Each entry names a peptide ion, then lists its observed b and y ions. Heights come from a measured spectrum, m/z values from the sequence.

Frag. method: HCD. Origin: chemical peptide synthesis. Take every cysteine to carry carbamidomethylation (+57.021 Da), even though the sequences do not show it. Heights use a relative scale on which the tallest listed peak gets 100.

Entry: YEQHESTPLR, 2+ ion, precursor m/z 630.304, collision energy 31
175.119 35 y1
288.203 5 y2
293.113 39 b2
385.256 35 y3
420.222 62 y7^2+
421.172 15 b3
484.251 34 y8^2+
486.303 18 y4
548.773 28 y9^2+
558.231 21 b4
573.336 77 y5
687.273 27 b5
702.378 100 y6
839.437 88 y7
875.353 5 b7
967.496 38 y8
1085.490 6 b9

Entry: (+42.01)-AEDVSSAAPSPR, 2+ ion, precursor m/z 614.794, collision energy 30
175.119 7 y1
243.098 15 b2
272.172 7 y2
358.124 72 b3
359.204 3 y3
456.257 57 y4
457.193 37 b4
527.294 38 y5
544.225 13 b5
598.331 22 y6
685.363 28 y7
772.395 100 y8
871.463 11 y9
986.490 9 y10

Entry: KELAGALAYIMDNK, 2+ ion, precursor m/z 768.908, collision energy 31
147.113 31 y1
258.145 33 b2
261.156 100 y2
371.229 39 b3
376.183 42 y3
442.266 37 b4
499.287 16 b5
507.223 81 y4
548.279 3 y10^2+
570.325 31 b6
620.307 52 y5
683.409 37 b7
754.446 45 b8
783.371 58 y6
854.408 62 y7
917.509 66 b9
967.492 56 y8
1030.593 50 b10
1038.529 28 y9
1095.550 100 y10
1161.634 14 b11
1166.587 75 y11
1276.661 30 b12
1279.672 75 y12
1390.703 5 b13
1408.714 36 y13